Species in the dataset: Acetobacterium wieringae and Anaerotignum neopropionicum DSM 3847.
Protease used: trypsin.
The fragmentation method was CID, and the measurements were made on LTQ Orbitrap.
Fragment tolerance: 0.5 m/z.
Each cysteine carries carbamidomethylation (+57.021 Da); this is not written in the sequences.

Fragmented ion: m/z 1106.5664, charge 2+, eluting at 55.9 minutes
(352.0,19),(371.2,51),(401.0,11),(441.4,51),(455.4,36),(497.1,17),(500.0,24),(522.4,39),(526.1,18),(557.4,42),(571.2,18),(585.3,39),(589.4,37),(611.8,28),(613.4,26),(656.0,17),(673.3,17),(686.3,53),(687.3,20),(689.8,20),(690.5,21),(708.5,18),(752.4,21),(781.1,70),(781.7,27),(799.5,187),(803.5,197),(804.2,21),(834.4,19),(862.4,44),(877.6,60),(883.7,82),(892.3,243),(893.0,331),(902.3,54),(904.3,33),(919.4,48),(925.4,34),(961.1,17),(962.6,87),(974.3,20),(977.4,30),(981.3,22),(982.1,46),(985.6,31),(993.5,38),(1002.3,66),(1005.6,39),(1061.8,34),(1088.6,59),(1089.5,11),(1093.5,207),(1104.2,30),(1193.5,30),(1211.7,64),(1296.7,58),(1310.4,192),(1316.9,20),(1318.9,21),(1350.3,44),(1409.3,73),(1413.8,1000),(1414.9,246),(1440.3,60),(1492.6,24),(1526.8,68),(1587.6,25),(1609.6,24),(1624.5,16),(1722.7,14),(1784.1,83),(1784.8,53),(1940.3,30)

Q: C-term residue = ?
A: R (arginine).

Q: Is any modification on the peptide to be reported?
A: None to report.

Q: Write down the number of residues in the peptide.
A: 20 residues in total.

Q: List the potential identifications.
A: EIGEPCIPSEVVVTIEDAVR
Confidence in the match: 99%
Alternative assignments: none in contention

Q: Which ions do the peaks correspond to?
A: {"589.4": "y5", "686.3": "b6", "687.3": "b6 iso1", "799.5": "b7", "803.5": "y7", "883.7": "y16-H2O(2+)", "892.3": "y16(2+)", "985.6": "y18(2+)", "1193.5": "b11-H2O", "1310.4": "b12", "1413.8": "y13", "1414.9": "y13 iso1", "1492.6": "b14-H2O", "1526.8": "y14", "1784.1": "y16"}

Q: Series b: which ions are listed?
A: b6, b7 and b12.

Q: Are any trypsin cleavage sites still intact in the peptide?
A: Zero missed sites.

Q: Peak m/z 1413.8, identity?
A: The signal at m/z 1413.8 corresponds to y13, namely the last 13 residues (PSEVVVTIEDAVR), charge 1+.

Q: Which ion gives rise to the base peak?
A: The ion y13 gives the peak at m/z 1413.8; it corresponds to the last 13 residues (PSEVVVTIEDAVR), charge 1+.